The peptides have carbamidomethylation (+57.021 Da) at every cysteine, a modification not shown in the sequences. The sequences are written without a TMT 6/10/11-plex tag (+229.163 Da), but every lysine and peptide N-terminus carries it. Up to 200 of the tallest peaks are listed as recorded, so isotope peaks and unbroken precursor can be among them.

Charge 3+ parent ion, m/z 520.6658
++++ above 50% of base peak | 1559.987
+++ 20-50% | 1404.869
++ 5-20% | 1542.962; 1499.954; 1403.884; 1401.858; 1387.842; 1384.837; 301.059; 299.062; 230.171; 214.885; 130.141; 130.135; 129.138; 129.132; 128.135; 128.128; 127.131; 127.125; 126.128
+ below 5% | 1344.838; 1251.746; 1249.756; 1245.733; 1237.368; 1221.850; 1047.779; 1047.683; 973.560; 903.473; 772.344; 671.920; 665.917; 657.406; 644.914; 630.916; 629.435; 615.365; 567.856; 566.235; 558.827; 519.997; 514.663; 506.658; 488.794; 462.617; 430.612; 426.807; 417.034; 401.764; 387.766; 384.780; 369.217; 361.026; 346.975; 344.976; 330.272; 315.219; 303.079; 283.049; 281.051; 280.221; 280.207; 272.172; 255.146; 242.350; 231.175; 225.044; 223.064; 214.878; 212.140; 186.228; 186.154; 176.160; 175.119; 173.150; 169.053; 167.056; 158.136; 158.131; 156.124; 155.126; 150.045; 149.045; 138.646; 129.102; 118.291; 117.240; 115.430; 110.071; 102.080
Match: KSQEKPR 90%
Modified residues: only the fixed ones
Formula: C60[13C]12H125N16[15N]3O18
Cleavages seen: 5 of 6
Observed mass: 1558.976 Da
Fragment annotation: 126.128 [reporter]; 127.125 [reporter]; 127.131 [reporter]; 128.128 [reporter]; 128.135 [reporter]; 129.132 [reporter]; 129.138 [reporter]; 130.135 [reporter]; 130.141 [reporter]; 175.119 [y1]; 230.171 [intact tag]; 231.175 [intact tag+i]; 255.146 [y2-NH3]; 272.172 [y2]; 315.219 [y3²⁺]; 401.764 [b3²⁺]; 514.663 [parent-H2O³⁺]; 629.435 [y3]; 644.914 [b5²⁺]; 973.560 [y6]; 1559.987 [parent]

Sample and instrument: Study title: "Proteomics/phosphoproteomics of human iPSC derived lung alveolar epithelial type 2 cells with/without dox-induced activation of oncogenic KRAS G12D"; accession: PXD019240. Derived from Homo sapiens. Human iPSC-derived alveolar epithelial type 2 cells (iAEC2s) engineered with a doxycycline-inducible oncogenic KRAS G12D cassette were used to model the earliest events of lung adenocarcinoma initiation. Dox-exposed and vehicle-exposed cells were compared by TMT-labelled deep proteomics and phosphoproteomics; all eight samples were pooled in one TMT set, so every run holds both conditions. Conditions of this sample: strain: iPSC line with NKX2-1 GFP and SFTPC tdTomato reporters; material: iPSC-derived alveolar epithelial type 2 cells; genotype: doxycycline-inducible KRAS G12D in AAVS1; extract: whole proteome; tmt mix: doxycycline vs vehicle. Proteolysis: trypsin. Analysis was carried out on Q Exactive HF-X. Processing: isotope clusters collapsed and converted to charge 1; other peaks left as measured.